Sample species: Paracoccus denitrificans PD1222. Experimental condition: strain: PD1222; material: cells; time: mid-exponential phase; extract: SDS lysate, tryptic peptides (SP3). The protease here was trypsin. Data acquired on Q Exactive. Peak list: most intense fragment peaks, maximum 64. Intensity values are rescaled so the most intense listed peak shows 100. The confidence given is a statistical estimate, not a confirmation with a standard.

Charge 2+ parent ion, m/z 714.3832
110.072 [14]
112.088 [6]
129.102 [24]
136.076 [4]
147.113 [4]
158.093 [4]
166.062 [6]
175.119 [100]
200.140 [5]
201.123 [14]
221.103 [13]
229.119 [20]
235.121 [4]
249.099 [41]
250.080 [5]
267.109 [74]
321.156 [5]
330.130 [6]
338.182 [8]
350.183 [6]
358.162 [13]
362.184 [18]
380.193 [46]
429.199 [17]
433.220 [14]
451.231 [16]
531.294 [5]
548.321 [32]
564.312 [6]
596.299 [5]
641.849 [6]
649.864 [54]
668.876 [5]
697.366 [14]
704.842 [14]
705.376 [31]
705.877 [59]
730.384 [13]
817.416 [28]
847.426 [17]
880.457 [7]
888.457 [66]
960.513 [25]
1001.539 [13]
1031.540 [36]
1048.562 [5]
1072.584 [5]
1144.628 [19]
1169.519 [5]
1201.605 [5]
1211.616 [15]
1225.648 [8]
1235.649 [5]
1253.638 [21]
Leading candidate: EHLALC(cam)RPIYR - 0.99
Molecular formula: C63H102N20O16S
Monoisotopic mass: 1426.7503 Da
Share of listed intensity explained: 68%
Backbone bonds with an ion: 8 of 10
Source protein: S-adenosylmethionine synthase (metK, A1B374)
Position in protein: 345-355
Taxon: Paracoccus denitrificans
Observed mass: 1426.752 Da
Order not fixed by the main ion series: C6-R7, P8-I9
Fragment matches: 110.072 [Imm-H]; 112.088 [Imm-R-NH3]; 136.076 [Imm-Y]; 158.093 [y1-NH3]; 175.119 [y1]; 249.099 [b2-H2O]; 267.109 [b2]; 321.156 [y2-NH3]; 338.182 [y2]; 362.184 [b3-H2O]; 380.193 [b3]; 433.220 [b4-H2O]; 451.231 [b4]; 531.294 [y4-NH3]; 548.321 [y4]; 564.312 [b5]; 649.864 [y10^2]; 705.376 [precursor-H2O^2]; 705.877 [precursor-NH3^2]; 847.426 [y6-NH3]; 880.457 [b7]; 960.513 [y7-NH3]; 1031.540 [y8-NH3]; 1048.562 [y8]; 1072.584 [b9-H2O]; 1144.628 [y9-NH3]; 1225.648 [a10]; 1235.649 [b10-H2O]; 1253.638 [b10]